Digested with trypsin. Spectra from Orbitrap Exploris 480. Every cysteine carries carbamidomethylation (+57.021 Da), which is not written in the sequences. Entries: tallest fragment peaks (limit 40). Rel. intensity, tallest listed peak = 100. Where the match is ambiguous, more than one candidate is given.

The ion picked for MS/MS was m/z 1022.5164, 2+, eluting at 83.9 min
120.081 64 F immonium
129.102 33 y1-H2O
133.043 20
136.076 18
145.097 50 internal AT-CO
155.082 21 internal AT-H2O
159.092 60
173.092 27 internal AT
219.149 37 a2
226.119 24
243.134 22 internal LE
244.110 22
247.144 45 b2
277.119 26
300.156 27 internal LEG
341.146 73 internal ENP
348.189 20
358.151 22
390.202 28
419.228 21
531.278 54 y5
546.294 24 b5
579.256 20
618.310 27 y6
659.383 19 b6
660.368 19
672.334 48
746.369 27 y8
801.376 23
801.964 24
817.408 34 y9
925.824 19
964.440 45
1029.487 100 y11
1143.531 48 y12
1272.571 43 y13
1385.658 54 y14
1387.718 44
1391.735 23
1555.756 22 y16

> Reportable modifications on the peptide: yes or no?
No modifications to list.

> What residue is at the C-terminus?
Residue: lysine (K).

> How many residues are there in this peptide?
Residue count: 20.

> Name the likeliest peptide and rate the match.
FVLEGILENPDAGASPDATK - confident, 99%
Another precursor seems to contribute: ASLFYSPTNDADTSVECEIYEPEAAER (3+, m/z 1022.12): b4 419.228, y6 672.334, y7 801.376, y8 964.440